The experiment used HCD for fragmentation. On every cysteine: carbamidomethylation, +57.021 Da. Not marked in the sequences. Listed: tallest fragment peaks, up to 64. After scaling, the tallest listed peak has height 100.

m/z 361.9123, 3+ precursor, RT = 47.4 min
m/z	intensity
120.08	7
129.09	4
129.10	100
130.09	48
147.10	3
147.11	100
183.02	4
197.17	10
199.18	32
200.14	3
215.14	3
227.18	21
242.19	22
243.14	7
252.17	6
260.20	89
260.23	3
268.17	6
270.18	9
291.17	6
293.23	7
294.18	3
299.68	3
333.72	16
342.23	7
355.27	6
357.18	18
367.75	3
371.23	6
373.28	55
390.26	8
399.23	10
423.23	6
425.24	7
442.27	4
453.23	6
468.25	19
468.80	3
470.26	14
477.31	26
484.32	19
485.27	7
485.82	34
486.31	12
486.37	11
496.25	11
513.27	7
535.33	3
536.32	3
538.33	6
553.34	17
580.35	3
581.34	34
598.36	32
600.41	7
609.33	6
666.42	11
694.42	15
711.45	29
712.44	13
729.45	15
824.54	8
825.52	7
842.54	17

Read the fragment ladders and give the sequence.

With a charge of 3+, the precursor at m/z 361.9123 amounts to 1082.715 Da as a neutral molecule.

Here is the y series, read from the C-terminus and starting from water plus a proton (19.018):
y1 147.11: +128.09 = K
y2 260.20: +113.09 = L/I
y3 373.28: +113.08 = L/I
y4 486.37: +113.09 = L/I
y5 600.41: +114.04 = N
y6 729.45: +129.04 = E
y7 842.54: +113.09 = L/I
MH+ minus the last y ion: 241.18 = a gap that fits K + L/I (order open)

b ladder, read from the N-terminal end, beginning with a proton (1.007):
b2 242.19: +241.18 = a gap that fits K + L/I (order open)
b3 355.27: +113.08 = L/I
b4 484.32: +129.05 = E
b5 598.36: +114.04 = N
b6 711.45: +113.09 = L/I
b7 824.54: +113.09 = L/I
What is left from the last b ion to MH+ less water: 241.17 = a gap that fits K + L/I (order open)

Combined: <gap 241.18>LENLLLK. These steps give only the mass of each gap. I and L are not distinguished.

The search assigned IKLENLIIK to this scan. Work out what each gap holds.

- IK: calculated 241.179, observed 241.18
The peptide's calculated mass is 1082.706 Da.

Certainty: 99%
Annotated peaks:
129.10	y1-H2O
130.09	y1-NH3
147.11	y1
199.18	LI-CO internal
215.14	LE-CO internal
227.18	LI internal
242.19	b2
243.14	LE internal
260.20	y2
291.17	b5-NH3(2+)
299.68	b5(2+)
355.27	b3
357.18	LEN internal
371.23	KLE internal
373.28	y3
470.26	LENL internal
477.31	y8-NH3(2+)
484.32	b4
485.27	KLEN internal
485.82	y8(2+)
486.37	y4
580.35	b5-H2O
581.34	b5-NH3
598.36	b5
600.41	y5
694.42	b6-NH3
711.45	b6
712.44	y6-NH3
729.45	y6
824.54	b7
825.52	y7-NH3
842.54	y7